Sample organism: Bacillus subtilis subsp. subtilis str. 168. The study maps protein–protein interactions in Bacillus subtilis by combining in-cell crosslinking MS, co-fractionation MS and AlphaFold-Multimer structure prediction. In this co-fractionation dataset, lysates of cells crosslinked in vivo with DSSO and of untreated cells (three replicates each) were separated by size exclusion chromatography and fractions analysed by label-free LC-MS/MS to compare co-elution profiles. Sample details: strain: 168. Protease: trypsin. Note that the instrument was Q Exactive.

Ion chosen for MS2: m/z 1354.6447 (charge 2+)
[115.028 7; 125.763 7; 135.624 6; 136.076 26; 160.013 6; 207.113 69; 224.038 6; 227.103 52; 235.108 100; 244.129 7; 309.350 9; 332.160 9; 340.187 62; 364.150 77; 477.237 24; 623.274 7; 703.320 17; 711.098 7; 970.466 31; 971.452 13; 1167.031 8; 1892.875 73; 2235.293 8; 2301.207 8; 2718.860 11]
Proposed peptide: AYELPELPYAYDALEPHIDKETM
Chance of being right: 90%
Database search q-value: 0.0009 | Taxon: Bacillus subtilis
Fragment ions:
  623.274 y5
  970.466 y8
  1892.875 y16
  235.108 b2
  364.150 b3
  477.237 b4
  207.113 a2
  227.103 int PE
  244.129 int DK
  332.160 int PYA
  340.187 int ELP
  136.076 imm(Y)